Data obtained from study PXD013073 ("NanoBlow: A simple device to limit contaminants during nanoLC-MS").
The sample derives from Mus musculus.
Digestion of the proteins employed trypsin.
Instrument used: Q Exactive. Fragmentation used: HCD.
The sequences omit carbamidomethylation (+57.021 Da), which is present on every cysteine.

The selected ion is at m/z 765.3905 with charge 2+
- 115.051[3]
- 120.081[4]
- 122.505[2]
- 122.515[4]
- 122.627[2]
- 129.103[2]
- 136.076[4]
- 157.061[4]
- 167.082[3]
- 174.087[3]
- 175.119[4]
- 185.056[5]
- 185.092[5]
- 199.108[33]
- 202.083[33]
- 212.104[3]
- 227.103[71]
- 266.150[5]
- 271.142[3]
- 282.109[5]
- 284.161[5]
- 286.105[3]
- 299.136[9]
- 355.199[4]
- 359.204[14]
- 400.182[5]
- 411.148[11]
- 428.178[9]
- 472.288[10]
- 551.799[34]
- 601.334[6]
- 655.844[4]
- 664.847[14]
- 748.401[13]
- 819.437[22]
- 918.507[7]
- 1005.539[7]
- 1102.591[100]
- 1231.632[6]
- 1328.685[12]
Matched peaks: 120.081 (immonium F), 167.082 (internal PS-H2O), 174.087 (a_2), 175.119 (y_1), 185.056 (b_2-NH3), 185.092 (internal PS), 199.108 (internal PE-CO), 202.083 (b_2), 212.104 (internal NP), 227.103 (internal PE), 266.150 (internal PSV-H2O), 271.142 (a_3), 282.109 (b_3-NH3), 284.161 (internal PSV), 299.136 (b_3), 355.199 (internal PSVA), 359.204 (y_3), 400.182 (a_4), 411.148 (b_4-NH3), 428.178 (b_4), 472.288 (y_4), 551.799 (y_10++), 601.334 (y_5), 655.844 (y_12-H2O++), 664.847 (y_12++), 748.401 (y_6), 819.437 (y_7), 918.507 (y_8), 1005.539 (y_9), 1102.591 (y_10), 1231.632 (y_11), 1328.685 (y_12)
Likeliest peptide: SNPEPSVAFELPSR, probability 0.99
Elemental formula: C67H104N18O23
Explained intensity: 95%
From protein: Myelin-associated glycoprotein (Mag, P20917)
Location: 436-449
Species: Mus musculus
Precursor neutral mass: 1528.766 Da
Residues whose order the peaks leave open: S1-N2, P12-S13